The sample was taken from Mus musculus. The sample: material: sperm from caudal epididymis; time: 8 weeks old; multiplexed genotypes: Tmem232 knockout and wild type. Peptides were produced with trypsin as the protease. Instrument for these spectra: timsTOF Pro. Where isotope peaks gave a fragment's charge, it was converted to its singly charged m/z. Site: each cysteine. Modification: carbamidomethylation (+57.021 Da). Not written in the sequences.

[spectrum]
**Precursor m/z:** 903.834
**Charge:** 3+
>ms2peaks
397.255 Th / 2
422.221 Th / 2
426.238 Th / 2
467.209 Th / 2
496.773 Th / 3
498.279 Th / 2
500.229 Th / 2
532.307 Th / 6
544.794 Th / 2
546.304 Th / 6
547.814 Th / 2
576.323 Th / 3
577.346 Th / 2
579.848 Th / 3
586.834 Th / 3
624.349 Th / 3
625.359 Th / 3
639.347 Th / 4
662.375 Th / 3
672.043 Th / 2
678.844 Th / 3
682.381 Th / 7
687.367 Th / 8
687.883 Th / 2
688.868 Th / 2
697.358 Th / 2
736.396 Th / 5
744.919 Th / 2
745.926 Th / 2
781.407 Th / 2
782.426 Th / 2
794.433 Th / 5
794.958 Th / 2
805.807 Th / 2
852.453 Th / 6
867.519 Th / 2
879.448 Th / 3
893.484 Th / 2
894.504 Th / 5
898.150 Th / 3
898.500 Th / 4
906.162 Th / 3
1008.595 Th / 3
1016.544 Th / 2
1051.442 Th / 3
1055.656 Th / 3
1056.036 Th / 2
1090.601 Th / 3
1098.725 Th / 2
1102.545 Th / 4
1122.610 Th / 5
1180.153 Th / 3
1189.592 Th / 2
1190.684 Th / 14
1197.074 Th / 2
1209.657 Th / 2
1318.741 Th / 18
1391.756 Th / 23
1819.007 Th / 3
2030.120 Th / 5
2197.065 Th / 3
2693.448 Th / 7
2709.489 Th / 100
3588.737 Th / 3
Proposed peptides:
  HSPRCKIIVVSNPVDILTFVTWK [0.90]
PTMs: only the fixed ones
Monoisotopic mass: 2708.4836 Da
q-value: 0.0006
Protein match: L-lactate dehydrogenase (Ldhal6b, Q8BVP2)
Residues: 177-199
Protein's organism: Mus musculus
Observed mass: 2708.480 Da
Peak labels: 2709.489 (parent) | 1391.756 (b12) | 1318.741 (y11) | 1190.684 (b10) | 687.367 (b12-18^2) | 546.304 (b9^2) | 894.504 (y7) | 736.396 (b13-17^2) | 794.433 (b14^2) | 1122.610 (y9) | 2030.120 (b18) | 639.347 (b11^2) | 496.773 (b8^2) | 879.448 (b7) | 586.834 (b10-18^2) | 662.375 (y5-18) | 898.150 (parent-17^3) | 1180.153 (b21-18^2) | 781.407 (y6) | 744.919 (b13^2)